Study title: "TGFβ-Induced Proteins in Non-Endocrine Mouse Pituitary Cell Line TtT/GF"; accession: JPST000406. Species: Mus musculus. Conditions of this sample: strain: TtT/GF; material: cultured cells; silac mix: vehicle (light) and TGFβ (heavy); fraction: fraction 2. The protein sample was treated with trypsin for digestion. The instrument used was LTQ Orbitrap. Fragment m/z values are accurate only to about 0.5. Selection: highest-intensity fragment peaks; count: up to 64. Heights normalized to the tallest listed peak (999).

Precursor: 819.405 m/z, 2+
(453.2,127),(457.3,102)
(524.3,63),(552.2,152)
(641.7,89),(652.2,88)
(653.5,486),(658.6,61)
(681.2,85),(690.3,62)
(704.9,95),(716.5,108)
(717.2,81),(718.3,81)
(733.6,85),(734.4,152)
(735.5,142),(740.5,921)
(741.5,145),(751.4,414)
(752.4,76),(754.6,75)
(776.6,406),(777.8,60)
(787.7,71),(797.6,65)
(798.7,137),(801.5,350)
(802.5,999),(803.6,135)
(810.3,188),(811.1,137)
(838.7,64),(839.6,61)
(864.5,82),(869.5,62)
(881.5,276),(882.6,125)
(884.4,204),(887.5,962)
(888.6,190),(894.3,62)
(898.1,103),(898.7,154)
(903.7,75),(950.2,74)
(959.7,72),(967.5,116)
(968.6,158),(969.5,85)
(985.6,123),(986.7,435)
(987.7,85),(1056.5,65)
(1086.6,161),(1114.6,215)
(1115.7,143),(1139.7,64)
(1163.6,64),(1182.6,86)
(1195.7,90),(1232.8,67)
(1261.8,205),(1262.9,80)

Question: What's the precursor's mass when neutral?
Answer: From (m/z − 1.00728) × 2 we get 1636.795 Da.

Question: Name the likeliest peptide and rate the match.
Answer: DNFFQVFSPVFER(+6.02), probability 0.99

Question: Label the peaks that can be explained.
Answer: y3 457.3, y5 653.5, y6 740.5, y7 887.5, y8 986.7, y9 1114.6, y10 1261.8, b4 524.3, b6 751.4, b8 985.6, y7-H2O 869.5, b6-NH3 734.4, b7-NH3 881.5, b8-H2O 967.5, b10-H2O 1163.6, y8-H2O or b8-NH3 968.6, y6 13C 741.5, b6 13C 752.4, b7-NH3 13C 882.6, y7 13C 888.6, y8 13C 987.7, y9 13C 1115.7, y10 13C 1262.9

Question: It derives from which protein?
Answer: DnaJ homolog subfamily C member 2 (Dnajc2, P54103), residues 176 to 188.